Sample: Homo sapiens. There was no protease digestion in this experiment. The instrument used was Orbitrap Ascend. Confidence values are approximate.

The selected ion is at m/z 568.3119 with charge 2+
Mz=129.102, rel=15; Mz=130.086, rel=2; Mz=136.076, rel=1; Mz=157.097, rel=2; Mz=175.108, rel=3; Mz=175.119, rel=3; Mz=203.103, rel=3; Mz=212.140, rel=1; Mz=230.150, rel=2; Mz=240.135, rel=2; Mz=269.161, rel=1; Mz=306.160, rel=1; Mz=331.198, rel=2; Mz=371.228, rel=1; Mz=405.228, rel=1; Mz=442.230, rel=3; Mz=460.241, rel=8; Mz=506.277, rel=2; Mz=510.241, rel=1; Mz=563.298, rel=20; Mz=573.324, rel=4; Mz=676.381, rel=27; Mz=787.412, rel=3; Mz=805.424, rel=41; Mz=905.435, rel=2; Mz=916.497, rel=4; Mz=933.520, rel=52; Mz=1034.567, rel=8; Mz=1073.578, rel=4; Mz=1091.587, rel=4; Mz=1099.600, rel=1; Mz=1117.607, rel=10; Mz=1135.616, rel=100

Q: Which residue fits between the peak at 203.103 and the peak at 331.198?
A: Spacing 128.095 -> lysine (K), residue mass 128.095.

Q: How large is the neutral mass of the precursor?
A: 1134.609 Da = 2 × (m/z − 1.00728).

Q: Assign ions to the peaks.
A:
ion	m/z
y1	175.119
y2	306.160
y3	405.228
y4	506.277
y5	563.298
y6	676.381
y7	805.424
y8	933.520
y9	1034.567
b2	203.103
b3	331.198
b4	460.241
b5	573.324
y7-H2O	787.412
y8-NH3	916.497
b4-H2O	442.230
a2	175.108
parent	1135.616
internal-TK-H2O	212.140
internal-TK	230.150
internal-KEL	371.228

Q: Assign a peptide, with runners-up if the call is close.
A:
  TTKELGTVMR: 99%

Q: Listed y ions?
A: y1, y2, y3, y4, y5, y6, y7, y8 and y9.